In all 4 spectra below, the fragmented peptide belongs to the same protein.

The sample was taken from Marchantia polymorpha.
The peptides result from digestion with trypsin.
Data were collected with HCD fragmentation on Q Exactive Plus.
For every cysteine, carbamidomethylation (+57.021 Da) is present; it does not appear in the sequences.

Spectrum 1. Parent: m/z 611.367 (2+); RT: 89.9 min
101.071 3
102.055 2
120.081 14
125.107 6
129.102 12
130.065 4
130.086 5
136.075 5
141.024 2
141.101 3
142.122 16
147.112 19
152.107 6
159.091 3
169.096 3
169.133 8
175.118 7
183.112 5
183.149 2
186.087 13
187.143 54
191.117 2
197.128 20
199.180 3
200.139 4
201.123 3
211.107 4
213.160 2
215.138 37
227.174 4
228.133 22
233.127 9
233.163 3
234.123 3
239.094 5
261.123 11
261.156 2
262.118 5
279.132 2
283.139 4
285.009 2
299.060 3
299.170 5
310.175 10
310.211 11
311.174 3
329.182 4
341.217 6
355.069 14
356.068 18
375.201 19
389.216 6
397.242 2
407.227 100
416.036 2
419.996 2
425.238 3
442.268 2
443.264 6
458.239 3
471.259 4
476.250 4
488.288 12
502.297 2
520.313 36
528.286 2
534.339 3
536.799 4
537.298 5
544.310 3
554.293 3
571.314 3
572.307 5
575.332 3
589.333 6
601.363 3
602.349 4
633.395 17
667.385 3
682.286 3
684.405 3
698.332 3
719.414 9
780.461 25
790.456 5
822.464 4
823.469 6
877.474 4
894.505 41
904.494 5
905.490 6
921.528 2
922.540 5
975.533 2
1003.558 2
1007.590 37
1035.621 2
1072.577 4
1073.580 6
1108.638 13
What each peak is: 147.112 is y1 +K | 310.175 is y2 +Y | 407.227 is y3 +P | 520.313 is y4 +L | 633.395 is y5 +I | 780.461 is y6 +F | 894.505 is y7 +N | 1007.590 is y8 +L | 1108.638 is y9 +T | 215.138 is b2 +LT | 442.268 is b4 +LN | 589.333 is b5 +F | 129.102 is y1-H2O | 130.086 is y1-NH3 | 389.216 is y3-H2O | 877.474 is y7-NH3 | 197.128 is b2-H2O | 310.211 is b3-H2O | 425.238 is b4-NH3 | 572.307 is b5-NH3 | 684.405 is b6-H2O | 187.143 is a2 | 199.180 is internal-IL-CO | 200.139 is internal-LN-CO | 227.174 is internal-IL | 228.133 is internal-LN | 233.127 is internal-PY-CO | 234.123 is internal-NF-CO | 261.123 is internal-PY | 262.118 is internal-NF | 329.182 is internal-TLN | 375.201 is internal-LNF | 476.250 is internal-TLNF | 488.288 is internal-LNFI | 120.081 is imm F | 136.075 is imm Y
Peptide candidates:
1. LTLNFILPYK: 0.99

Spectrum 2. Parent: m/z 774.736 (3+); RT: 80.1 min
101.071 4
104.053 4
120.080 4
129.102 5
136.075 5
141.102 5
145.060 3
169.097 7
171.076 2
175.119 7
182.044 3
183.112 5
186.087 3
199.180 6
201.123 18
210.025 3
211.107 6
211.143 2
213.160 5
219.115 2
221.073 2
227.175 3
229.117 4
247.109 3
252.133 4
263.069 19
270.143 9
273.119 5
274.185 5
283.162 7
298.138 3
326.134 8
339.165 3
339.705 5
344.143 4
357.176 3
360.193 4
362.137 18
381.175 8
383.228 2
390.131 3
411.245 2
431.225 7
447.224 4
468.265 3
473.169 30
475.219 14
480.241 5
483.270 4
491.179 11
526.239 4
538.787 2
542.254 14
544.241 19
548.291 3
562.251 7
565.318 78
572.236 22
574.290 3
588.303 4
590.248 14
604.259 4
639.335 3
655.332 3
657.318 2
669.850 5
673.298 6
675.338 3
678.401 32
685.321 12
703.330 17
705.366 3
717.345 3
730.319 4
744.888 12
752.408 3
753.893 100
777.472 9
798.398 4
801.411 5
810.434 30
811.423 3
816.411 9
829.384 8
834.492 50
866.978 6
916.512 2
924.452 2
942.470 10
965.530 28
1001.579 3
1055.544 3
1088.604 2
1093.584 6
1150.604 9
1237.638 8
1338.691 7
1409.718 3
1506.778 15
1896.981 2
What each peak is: 175.119 is y1 +R | 274.185 is y2 +V | 411.245 is y3 +H | 468.265 is y4 +G | 565.318 is y5 +P | 283.162 is y5++ | 678.401 is y6 +L | 339.705 is y6++ | 777.472 is y7 +V | 834.492 is y8 +G | 965.530 is y9 +M | 483.270 is y9++ | 1093.584 is y10 +Q | 1150.604 is y11 +G | 1237.638 is y12 +S | 1338.691 is y13 +T | 669.850 is y13++ | 1409.718 is y14 +A | 705.366 is y14++ | 1506.778 is y15 +P | 753.893 is y15++ | 810.434 is y16++ +I | 866.978 is y17++ +I | 916.512 is y18++ +V | 229.117 is b2 +EV | 344.143 is b3 +D | 491.179 is b4 +M(+15.99) | 590.248 is b5 +V | 703.330 is b6 +I | 816.411 is b7 +I | 548.291 is y5-NH3 | 538.787 is y10-NH3++ | 744.888 is y15-H2O++ | 211.107 is b2-H2O | 326.134 is b3-H2O | 473.169 is b4-H2O | 572.236 is b5-H2O | 639.335 is b6-CH4SO | 685.321 is b6-H2O | 798.398 is b7-H2O | 201.123 is a2 | 562.251 is a5 | 675.338 is a6 | 141.102 is internal-PA-CO | 145.060 is internal-SG | 169.097 is internal-PA | 186.087 is internal-GQ | 199.180 is internal-II-CO | 211.143 is internal-IP | 213.160 is internal-VI | 219.115 is internal-M(+15.99)V-CO | 227.175 is internal-II | 247.109 is internal-M(+15.99)V | 252.133 is internal-PAT-H2O | 263.069 is internal-DM(+15.99) | 270.143 is internal-PAT | 273.119 is internal-SGQ | 357.176 is internal-PATS | 360.193 is internal-M(+15.99)VI | 362.137 is internal-VDM(+15.99) | 383.228 is internal-IPAT | 475.219 is internal-DM(+15.99)VI | 542.254 is internal-PATSGQ | 101.071 is imm Q | 104.053 is imm M
Peptide candidates:
1. EVDM(+15.99)VIIPATSGQMGVLPGHVR: 0.99

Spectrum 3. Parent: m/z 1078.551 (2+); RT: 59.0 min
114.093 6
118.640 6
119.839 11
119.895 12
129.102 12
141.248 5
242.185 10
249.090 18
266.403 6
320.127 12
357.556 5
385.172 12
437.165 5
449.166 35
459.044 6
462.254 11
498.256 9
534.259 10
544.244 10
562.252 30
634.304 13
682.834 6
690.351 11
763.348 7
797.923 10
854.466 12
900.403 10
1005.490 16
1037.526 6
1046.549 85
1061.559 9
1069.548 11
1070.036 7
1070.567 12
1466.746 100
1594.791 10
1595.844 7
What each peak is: 462.254 is y4 | 634.304 is y6 +GD | 763.348 is y7 +E | 900.403 is y8 +H | 1466.746 is y14 | 797.923 is y15++ +K | 854.466 is y16++ +L | 249.090 is b2 +TM(+15.99) | 320.127 is b3 +A | 449.166 is b4 +E | 562.252 is b5 +L | 690.351 is b6 +K | 1005.490 is b19++ | 129.102 is y1-H2O | 385.172 is b4-CH4SO | 498.256 is b5-CH4SO | 544.244 is b5-H2O | 534.259 is a5 | 1046.549 is parent-CH4SO++ | 1069.548 is parent-H2O++ | 1070.036 is parent-NH3++ | 242.185 is internal-LK
Peptide candidates:
1. TM(+15.99)AELKPGLLSVHEGDSVEK: 0.99

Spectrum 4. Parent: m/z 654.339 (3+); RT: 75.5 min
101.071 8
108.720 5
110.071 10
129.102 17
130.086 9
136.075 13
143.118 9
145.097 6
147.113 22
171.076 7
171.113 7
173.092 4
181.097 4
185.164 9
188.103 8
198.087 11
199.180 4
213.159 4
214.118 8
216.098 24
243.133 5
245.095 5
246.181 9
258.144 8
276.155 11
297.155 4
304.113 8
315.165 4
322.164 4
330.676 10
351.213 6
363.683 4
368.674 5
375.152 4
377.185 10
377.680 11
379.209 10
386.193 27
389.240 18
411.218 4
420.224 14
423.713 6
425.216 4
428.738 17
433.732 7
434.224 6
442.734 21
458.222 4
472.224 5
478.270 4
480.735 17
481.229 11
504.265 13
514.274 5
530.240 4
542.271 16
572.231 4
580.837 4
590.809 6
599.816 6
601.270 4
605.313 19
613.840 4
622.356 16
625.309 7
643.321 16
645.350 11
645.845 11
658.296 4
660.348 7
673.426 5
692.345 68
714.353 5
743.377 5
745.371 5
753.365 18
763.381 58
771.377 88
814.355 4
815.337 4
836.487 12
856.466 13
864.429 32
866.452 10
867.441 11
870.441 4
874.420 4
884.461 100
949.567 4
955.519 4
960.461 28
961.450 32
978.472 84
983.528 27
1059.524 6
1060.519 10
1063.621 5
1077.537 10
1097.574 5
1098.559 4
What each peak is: 147.113 is y1 +K | 276.155 is y2 +E | 389.240 is y3 +L | 504.265 is y4 +D | 605.313 is y5 +T | 692.345 is y6 +S | 763.381 is y7 +A | 864.429 is y8 +T | 978.472 is y9 +N | 1077.537 is y10 +V | 171.113 is b2 +GL | 379.209 is b4 +AH | 542.271 is b5 +Y | 643.321 is b6 +T | 322.164 is b6++ | 771.377 is b7 +Q | 386.193 is b7++ | 884.461 is b8 +L | 442.734 is b8++ | 983.528 is b9 +V | 1097.574 is b10 +N | 599.816 is b11++ +T | 129.102 is y1-H2O | 130.086 is y1-NH3 | 258.144 is y2-H2O | 745.371 is y7-H2O | 423.713 is y8-H2O++ | 960.461 is y9-H2O | 961.450 is y9-NH3 | 480.735 is y9-H2O++ | 481.229 is y9-NH3++ | 1059.524 is y10-H2O | 1060.519 is y10-NH3 | 625.309 is b6-H2O | 753.365 is b7-H2O | 377.185 is b7-H2O++ | 377.680 is b7-NH3++ | 866.452 is b8-H2O | 867.441 is b8-NH3 | 433.732 is b8-H2O++ | 434.224 is b8-NH3++ | 590.809 is b11-H2O++ | 143.118 is a2 | 351.213 is a4 | 514.274 is a5 | 743.377 is a7 | 856.466 is a8 | 145.097 is internal-TA-CO | 173.092 is internal-TA | 185.164 is internal-LV-CO | 188.103 is internal-NT-CO | 198.087 is internal-NT-H2O | 213.159 is internal-LV | 214.118 is internal-VN | 216.098 is internal-NT | 243.133 is internal-LE | 297.155 is internal-VNT-H2O | 304.113 is internal-STD | 315.165 is internal-VNT | 375.152 is internal-ASTD | 101.071 is imm Q | 110.071 is imm H | 136.075 is imm Y
Peptide candidates:
1. GLAHYTQLVNTASTDLEK: 0.99
Probable second peptide in the scan: M(+15.99)PNIYNSLIVK [z=2] - 245.095 is b2 | 246.181 is y2 | 472.224 is b4 | 673.426 is y6 | 836.487 is y7 | 949.567 is y8

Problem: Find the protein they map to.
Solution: ATP synthase F1 complex delta/epsilon subunit N-terminal domain-containing protein (Mp_7g19560, A0AAF6C1H2).

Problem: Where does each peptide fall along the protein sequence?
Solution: LTLNFILPYK (78-87), EVDMVIIPATSGQMGVLPGHVR (94-115), TMAELKPGLLSVHEGDSVEK (116-135), GLAHYTQLVNTASTDLEK (172-189).

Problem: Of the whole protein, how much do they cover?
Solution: Residue count: 70 covered of 208 total (34%).